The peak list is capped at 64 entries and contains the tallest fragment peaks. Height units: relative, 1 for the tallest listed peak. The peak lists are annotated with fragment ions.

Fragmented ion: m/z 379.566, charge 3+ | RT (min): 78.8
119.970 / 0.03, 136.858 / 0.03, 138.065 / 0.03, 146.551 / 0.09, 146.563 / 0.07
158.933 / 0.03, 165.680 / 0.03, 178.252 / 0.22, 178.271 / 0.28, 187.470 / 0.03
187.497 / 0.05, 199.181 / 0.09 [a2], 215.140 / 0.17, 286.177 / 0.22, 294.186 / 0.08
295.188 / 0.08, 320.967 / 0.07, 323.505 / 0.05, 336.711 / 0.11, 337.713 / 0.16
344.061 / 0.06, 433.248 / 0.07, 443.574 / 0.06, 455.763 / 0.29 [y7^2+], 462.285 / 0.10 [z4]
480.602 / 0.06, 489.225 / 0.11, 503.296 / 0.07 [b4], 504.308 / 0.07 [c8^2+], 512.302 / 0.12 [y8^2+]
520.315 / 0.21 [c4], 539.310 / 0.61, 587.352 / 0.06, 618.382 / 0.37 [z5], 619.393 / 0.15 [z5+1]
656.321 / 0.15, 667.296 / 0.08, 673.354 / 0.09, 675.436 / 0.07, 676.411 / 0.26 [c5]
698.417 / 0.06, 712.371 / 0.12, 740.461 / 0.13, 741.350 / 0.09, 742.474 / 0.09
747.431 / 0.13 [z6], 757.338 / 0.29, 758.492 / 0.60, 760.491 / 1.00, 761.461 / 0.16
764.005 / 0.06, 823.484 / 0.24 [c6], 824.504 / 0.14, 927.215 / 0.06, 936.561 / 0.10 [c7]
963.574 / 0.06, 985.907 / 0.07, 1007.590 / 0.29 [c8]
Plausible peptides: {"LLFERFIAK": "high"}
Monoisotopic mass: 1135.6754 Da
Share of listed intensity explained: 29%
Bond coverage: 8 of 8
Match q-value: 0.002
From protein: Ceramide synthase 5 (CERS5, Q8N5B7)
Position in protein: 62-70

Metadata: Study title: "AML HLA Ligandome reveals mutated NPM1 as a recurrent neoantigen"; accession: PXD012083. Organism: Homo sapiens. Recorded for this sample: clinical group: acute myeloid leukemia; extract: HLA-bound peptides (immunoprecipitation). Proteolytic digestion was not part of the sample preparation. Dissociation method: EThcD.